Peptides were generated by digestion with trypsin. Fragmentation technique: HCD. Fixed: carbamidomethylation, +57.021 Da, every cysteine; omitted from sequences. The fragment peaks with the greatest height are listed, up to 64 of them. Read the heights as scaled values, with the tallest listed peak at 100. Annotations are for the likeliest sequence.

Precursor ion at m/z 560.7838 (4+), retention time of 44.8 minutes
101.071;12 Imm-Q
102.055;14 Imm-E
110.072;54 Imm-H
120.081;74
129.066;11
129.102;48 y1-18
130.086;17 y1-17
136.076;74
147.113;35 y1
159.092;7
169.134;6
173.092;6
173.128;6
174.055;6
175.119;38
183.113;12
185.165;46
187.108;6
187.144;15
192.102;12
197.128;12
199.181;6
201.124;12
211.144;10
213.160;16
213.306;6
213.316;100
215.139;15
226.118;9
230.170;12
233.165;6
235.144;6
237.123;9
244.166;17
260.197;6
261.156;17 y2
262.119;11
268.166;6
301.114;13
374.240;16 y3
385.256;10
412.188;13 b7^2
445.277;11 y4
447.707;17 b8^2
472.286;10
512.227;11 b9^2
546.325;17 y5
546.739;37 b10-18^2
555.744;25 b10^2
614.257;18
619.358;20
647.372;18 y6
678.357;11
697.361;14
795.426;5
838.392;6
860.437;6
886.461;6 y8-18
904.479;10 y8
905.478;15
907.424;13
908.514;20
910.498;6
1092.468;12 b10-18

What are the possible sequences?
LRDHDDAAESLIEQTTALNK
Confidence: 99%